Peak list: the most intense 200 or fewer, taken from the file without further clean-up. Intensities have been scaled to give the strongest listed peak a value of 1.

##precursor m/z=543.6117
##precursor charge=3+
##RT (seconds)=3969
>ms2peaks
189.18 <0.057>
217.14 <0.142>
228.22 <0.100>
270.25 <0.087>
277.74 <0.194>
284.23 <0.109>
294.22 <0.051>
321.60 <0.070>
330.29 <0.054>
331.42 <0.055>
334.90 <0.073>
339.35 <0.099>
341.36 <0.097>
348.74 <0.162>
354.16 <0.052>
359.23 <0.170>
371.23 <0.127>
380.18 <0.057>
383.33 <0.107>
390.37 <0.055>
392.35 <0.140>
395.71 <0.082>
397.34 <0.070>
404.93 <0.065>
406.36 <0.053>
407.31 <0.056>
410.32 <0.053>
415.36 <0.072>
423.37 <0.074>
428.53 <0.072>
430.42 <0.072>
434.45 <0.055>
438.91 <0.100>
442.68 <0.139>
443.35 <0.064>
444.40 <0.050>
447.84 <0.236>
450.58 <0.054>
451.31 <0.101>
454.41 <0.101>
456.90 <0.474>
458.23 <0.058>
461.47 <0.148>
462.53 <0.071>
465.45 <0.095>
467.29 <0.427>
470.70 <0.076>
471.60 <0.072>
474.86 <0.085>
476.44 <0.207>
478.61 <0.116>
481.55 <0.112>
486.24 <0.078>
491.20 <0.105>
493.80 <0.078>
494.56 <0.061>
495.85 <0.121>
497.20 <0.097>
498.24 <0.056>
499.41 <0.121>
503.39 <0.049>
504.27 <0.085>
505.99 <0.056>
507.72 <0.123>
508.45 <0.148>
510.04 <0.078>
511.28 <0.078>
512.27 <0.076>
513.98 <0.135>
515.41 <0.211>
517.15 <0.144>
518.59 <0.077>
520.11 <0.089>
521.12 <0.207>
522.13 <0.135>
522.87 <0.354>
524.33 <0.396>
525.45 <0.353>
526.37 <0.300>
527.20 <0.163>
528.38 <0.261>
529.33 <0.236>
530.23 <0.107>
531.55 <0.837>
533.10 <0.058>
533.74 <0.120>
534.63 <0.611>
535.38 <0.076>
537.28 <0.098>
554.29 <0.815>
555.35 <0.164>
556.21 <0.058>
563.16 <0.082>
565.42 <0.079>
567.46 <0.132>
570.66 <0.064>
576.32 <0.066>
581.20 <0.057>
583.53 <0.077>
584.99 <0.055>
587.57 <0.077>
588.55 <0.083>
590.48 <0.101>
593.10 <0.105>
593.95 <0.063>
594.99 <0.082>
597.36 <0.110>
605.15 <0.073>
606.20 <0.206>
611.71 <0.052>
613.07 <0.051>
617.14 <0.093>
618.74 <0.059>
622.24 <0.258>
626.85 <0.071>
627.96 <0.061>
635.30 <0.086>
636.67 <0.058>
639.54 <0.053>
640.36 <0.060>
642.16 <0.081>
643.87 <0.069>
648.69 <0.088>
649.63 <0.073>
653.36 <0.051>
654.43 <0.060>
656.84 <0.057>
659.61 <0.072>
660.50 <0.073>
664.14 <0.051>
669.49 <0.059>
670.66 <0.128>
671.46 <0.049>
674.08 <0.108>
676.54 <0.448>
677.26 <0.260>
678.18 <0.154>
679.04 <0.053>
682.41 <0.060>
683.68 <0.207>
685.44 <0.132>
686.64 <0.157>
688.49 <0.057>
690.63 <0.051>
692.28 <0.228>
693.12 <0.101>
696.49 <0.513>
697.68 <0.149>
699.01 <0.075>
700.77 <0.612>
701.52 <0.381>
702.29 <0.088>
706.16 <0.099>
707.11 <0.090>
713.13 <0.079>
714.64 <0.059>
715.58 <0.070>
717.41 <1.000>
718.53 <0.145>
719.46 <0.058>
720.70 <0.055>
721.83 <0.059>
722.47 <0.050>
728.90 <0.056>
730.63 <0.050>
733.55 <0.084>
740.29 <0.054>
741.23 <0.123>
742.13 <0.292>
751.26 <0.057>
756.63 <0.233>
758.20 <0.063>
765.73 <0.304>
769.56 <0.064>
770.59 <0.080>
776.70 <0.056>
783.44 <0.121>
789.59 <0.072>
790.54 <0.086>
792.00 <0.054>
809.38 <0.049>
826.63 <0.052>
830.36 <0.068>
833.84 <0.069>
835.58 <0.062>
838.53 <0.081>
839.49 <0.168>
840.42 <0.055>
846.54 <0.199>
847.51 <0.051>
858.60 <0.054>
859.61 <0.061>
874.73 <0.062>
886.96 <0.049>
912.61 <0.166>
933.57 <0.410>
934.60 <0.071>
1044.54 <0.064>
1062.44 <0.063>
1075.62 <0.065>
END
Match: VKEPLESEYPYFK, 0.99
Mods: none | Theoretical neutral mass: 1627.8134 Da | Error: -0.1 ppm | Explained intensity: 27% | Cleavages seen: 10 of 12 | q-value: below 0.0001 | Taxon: Staphylococcus aureus | Measured neutral mass: 1627.813 Da
Peaks accounted for:
- 717.41: y(5)+
- 531.55: y(8)++
- 554.29: y(4)+
- 696.49: b(6)+
- 456.90: b(8)++
- 467.29: y(7)++
- 933.57: y(7)+
- 765.73: y(12)++
- 742.13: b(12)++
- 846.54: y(6)+
- 912.61: b(8)+
- 555.35: y(4)+ 13C
- 348.74: b(6)++
- 697.68: b(6)+ 13C
- 718.53: y(5)+ 13C
- 392.35: b(7)++
- 567.46: b(5)+
- 783.44: b(7)+
- 454.41: b(4)+
- 228.22: b(2)+
- 588.55: y(9)++
- 934.60: y(7)+ 13C
- 1075.62: b(9)+
- 1062.44: y(8)+
- 847.51: y(6)+ 13C
- 294.22: y(2)+

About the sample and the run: The analysed material came from Staphylococcus aureus subsp. aureus str. Newman. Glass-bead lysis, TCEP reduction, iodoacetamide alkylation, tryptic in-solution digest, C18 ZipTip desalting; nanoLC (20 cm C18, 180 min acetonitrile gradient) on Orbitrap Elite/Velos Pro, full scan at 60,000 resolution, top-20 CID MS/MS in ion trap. The sample: strain: Newman; material: cells; medium: chemically defined medium without methionine; treatment: methionine addition after methionine deprivation; dose: 10 mM methionine; time: 240 min after methionine addition; method: Orbitrap Elite, label-free. For digestion, trypsin was used. How were the ions fragmented? By CID. Low-resolution MS/MS; allow 0.5 m/z on fragment masses.